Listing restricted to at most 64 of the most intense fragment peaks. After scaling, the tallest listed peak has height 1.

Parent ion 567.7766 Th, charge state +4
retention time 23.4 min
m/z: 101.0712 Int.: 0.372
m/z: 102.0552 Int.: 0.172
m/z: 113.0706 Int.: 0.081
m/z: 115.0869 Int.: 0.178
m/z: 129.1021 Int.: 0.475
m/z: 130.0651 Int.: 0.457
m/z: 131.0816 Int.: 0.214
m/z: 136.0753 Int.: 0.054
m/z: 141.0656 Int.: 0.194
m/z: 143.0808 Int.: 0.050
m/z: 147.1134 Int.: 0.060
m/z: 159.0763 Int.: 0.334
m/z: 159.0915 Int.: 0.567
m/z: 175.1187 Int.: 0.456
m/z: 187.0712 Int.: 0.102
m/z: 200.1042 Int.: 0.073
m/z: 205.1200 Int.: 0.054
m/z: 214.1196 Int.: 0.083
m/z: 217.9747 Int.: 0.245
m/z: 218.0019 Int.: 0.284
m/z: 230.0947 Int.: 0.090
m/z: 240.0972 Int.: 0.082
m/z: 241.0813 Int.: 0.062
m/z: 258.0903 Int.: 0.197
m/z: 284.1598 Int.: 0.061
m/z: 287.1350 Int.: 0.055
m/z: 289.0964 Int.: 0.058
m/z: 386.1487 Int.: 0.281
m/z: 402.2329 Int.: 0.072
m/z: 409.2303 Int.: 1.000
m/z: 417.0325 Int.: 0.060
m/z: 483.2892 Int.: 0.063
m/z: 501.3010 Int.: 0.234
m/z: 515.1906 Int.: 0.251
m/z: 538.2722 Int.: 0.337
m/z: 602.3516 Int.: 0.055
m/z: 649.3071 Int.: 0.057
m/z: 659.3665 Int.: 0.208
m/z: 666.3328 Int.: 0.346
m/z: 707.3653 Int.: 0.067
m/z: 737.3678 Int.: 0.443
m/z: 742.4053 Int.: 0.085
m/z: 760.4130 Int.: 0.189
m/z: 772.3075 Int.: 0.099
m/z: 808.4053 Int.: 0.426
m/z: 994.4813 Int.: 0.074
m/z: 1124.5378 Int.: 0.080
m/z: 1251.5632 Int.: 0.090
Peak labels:
y1: 175.12
y3: 409.23
y3^2+: 205.12
y4: 538.27
y5: 666.33
y6: 737.37
y7: 808.41
y8: 994.48
y10: 1251.56
b4: 402.23
b5: 501.30
b6: 602.35
b7: 659.37
b8: 760.41
y5-NH3: 649.31
b3-NH3: 284.16
b5-H2O: 483.29
b8-H2O: 742.41
internal AA-CO: 115.09
internal TG-CO: 131.08
internal TG-H2O: 141.07
internal AA: 143.08
internal TG: 159.08
internal AQ: 200.10
internal PC(+57.02)-CO: 230.09
internal PC(+57.02): 258.09
internal C(+57.02)Q: 289.10
internal PC(+57.02)Q: 386.15
internal PC(+57.02)QE: 515.19
internal PC(+57.02)QEWA: 772.31
immonium Q: 101.07
immonium E: 102.06
immonium W: 159.09
First choice: KATTVTGTPC(+57.02)QEWAAQEPHR 99%
Mods: carbamidomethylation on C10 | Measured neutral mass: 2267.077 Da | Order taken from the database: K1-T4, P9-C10, Q11-E12, P18-H19

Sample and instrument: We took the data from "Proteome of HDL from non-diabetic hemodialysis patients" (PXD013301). Sample origin: Homo sapiens. Conditions of this sample: material: HDL from plasma; clinical group: hemodialysis, non-diabetic. Cleavage enzyme: trypsin. Instrument of acquisition: Q Exactive.